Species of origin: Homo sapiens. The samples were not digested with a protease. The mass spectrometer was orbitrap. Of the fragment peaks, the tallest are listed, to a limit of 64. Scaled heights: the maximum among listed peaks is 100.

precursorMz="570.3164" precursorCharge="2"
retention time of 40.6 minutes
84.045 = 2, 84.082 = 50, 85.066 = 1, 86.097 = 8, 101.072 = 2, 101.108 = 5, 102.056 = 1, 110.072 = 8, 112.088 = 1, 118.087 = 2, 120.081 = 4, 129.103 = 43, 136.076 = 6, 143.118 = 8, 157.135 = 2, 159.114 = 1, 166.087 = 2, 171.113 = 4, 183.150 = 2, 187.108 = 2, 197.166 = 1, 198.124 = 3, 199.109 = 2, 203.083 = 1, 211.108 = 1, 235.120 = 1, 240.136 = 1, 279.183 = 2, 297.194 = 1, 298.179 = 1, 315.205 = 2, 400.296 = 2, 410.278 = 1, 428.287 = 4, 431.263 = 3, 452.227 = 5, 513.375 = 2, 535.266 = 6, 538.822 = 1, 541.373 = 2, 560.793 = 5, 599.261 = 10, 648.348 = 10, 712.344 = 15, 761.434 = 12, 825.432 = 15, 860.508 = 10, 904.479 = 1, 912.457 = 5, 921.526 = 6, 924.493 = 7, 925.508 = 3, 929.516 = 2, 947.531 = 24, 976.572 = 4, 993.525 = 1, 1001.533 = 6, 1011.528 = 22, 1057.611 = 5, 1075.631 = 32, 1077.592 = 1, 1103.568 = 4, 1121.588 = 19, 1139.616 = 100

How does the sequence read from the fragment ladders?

The precursor at m/z 570.3164, charge 2+, has a neutral mass of 1138.618 Da.

y series from the C-terminal end, starting value H2O + H+ (19.018):
y? 452.227: +433.209 = unidentified residues
y? 599.261: +147.034 = M(+15.99)
y? 712.344: +113.083 = L/I
y? 825.432: +113.088 = L/I
y? 924.493: +99.061 = V
y? 1011.528: +87.035 = S
Remaining mass between the last y ion and MH+: 128.10 = K

b ladder, starting at 1.007 for a proton, read from the N-terminus:
b? 315.205: +314.198 = unidentified residues
b? 428.287: +113.082 = L/I
b? 541.373: +113.086 = L/I

Sequence with mass gaps: KSVLLM[Oxidation][433.209 Da]. L is written for L/I.

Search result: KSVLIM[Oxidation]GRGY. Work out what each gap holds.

GRGY weighs 433.207, for the gap of 433.209.
Whole peptide: calculated 1138.617 Da, measured 1138.618.

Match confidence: 0.99
Identified fragments: 84.08 immonium K-NH3, 86.10 immonium L/I, 101.11 a1, 112.09 immonium R-NH3, 136.08 immonium Y, 198.12 b2-H2O, 199.11 b2-NH3, 297.19 b3-H2O, 298.18 b3-NH3, 315.21 b3, 410.28 b4-H2O, 428.29 b4, 452.23 y4, 513.38 a5, 535.27 y5-CH4SO, 541.37 b5, 599.26 y5, 648.35 y6-CH4SO, 712.34 y6, 761.43 y7-CH4SO, 825.43 y7, 924.49 y8, 947.53 y9-CH4SO, 993.53 y9-H2O, 1011.53 y9